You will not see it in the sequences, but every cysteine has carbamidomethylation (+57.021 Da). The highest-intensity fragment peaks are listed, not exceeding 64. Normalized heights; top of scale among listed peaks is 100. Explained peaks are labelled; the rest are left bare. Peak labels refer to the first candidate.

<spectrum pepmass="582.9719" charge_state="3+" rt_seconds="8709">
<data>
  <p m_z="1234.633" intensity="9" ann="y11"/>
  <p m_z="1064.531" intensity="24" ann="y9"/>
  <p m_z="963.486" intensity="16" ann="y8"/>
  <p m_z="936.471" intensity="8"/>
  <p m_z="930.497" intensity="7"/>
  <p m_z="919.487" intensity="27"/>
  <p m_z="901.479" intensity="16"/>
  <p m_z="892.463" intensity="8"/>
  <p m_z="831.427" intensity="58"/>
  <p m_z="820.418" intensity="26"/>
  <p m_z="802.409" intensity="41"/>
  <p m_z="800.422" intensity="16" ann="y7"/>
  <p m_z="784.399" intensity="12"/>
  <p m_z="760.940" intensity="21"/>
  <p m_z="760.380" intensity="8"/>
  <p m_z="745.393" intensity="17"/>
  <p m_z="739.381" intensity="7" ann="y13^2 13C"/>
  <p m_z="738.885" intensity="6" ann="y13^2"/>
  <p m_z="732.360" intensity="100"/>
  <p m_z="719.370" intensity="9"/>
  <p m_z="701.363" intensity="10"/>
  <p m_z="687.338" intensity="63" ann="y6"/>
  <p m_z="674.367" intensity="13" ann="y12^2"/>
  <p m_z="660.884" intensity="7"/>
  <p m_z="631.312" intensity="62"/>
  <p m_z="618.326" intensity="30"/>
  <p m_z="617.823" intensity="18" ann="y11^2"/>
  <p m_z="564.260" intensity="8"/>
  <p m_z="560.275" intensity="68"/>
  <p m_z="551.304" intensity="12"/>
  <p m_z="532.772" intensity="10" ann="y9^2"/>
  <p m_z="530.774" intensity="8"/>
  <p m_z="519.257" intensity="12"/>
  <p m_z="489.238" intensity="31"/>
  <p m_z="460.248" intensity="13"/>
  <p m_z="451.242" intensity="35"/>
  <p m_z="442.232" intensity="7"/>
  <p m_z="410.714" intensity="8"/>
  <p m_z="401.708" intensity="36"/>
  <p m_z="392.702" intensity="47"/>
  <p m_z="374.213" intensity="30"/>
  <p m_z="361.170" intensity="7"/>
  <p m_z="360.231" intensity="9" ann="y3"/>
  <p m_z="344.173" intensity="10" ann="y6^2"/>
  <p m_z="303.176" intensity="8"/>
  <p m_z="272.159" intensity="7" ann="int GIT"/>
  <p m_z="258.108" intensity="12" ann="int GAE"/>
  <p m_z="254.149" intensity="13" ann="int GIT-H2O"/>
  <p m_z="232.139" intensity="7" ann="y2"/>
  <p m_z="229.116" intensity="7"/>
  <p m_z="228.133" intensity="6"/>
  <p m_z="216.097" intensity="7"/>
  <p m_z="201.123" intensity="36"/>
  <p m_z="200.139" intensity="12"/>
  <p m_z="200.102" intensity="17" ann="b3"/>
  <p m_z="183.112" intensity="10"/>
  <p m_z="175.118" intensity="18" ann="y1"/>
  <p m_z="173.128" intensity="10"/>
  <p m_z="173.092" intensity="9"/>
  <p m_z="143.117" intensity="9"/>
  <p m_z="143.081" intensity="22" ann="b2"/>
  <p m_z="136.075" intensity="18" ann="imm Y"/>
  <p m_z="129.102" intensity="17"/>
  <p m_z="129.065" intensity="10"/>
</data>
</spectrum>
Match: AAGAELGITYLPDDKGR
How sure: confident, 99%
Competing matches: none found
Molecular formula: C76H123N21O26
Calculated mass: 1745.8948 Da
Precursor error: -0.5 ppm
Intensity explained: 25%
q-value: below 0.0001
Precursor neutral mass: 1745.894 Da
Stretches of unproven order: G7-I8, P12-D14

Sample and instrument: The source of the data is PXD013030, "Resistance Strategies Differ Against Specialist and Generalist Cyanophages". Recorded for this sample: organism: Synechococcus; treatment: cyanophage infection. Proteins were proteolysed with trypsin. Precursors were fragmented using HCD; instrument: Q Exactive.